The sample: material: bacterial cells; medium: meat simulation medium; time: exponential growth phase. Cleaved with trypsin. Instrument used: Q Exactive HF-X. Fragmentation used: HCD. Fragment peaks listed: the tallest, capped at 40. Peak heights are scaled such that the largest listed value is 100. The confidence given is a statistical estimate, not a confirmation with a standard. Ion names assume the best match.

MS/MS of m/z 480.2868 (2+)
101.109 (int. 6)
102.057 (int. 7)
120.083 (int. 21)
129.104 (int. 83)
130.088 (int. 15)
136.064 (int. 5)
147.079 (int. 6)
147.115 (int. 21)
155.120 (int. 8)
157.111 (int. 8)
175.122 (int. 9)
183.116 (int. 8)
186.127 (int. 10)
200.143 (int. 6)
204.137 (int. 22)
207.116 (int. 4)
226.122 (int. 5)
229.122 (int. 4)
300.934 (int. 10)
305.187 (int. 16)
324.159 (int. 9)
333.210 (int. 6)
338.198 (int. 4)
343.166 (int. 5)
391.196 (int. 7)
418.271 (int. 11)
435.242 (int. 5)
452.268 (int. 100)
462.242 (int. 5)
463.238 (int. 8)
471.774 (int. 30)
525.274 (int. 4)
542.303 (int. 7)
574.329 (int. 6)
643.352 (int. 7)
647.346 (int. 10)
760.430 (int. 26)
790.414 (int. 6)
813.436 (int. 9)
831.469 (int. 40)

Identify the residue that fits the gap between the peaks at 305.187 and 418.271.
Observed difference: 113.084. Matching residue: leucine or isoleucine (L/I). Residue mass: 113.084.

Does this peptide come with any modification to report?
No, there is none to report.

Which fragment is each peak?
{"129.104": "y1-H2O", "831.469": "y8", "471.774": "precursor-NH3(2+)", "760.430": "y7", "204.137": "y2", "147.115": "y1", "305.187": "y3", "130.088": "y1-NH3", "418.271": "y4", "647.346": "y6", "186.127": "y2-H2O", "183.116": "b2-NH3", "542.303": "b5", "200.143": "b2", "101.109": "a1", "343.166": "internal LND", "525.274": "b5-NH3", "229.122": "internal DL"}

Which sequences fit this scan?
KALNDLTGK - secure, 99%

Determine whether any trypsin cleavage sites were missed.
1, located after K1.

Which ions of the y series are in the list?
y1, y2, y3, y4, y6, y7 and y8.

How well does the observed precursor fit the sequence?
The calculated m/z equals 480.2796; accordingly, the error equals +14.9 ppm.

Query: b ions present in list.
b2 and b5.